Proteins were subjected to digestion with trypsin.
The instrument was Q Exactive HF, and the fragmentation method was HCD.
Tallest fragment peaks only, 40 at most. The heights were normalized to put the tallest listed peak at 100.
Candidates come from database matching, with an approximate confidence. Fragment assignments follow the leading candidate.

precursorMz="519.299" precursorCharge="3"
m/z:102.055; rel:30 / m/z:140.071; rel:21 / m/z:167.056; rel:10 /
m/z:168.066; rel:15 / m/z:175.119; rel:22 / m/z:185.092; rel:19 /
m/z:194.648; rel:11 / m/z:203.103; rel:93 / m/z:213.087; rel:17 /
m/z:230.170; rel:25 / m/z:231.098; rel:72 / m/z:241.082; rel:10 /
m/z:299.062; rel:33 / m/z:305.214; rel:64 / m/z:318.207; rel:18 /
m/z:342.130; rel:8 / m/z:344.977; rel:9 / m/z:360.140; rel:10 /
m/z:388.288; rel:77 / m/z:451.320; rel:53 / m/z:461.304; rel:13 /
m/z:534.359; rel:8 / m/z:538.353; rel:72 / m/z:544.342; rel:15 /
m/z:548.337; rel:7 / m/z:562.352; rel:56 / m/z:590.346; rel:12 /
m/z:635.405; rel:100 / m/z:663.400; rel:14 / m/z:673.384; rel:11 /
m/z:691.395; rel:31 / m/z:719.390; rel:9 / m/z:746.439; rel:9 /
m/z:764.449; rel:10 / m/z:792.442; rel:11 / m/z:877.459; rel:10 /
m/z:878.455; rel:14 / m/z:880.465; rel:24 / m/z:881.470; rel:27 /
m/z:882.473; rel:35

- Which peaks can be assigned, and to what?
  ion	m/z
y1 +K[TMTpro]	451.320
y2 +S	538.353
y3 +P	635.405
y3 2+	318.207
y4 +E	764.449
y6 2+ +EK[TMTpro]	663.400
b2 +TE	231.098
b3 +E	360.140
b4 +K[TMTpro]	792.442
y4-H2O	746.439
b2-H2O	213.087
b3-H2O	342.130
a2	203.103
internal PS	185.092
internal EK[TMTpro]-CO	534.359
internal EK[TMTpro]-H2O	544.342
internal EK[TMTpro]	562.352
internal EEK[TMTpro]-H2O	673.384
internal EEK[TMTpro]	691.395
E immonium	102.055
cleaved tag	305.214

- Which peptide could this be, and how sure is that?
    TEEK[TMTpro]EPSK[TMTpro] | 99%

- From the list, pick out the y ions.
  y1, y2, y3, y4 and y6.

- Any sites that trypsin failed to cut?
  missed=1; after K4.

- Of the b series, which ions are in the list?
  b2, b3 and b4.

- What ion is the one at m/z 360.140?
  For m/z 360.140, the assignment is b3: the first 3 residues (TEE), charge 1+.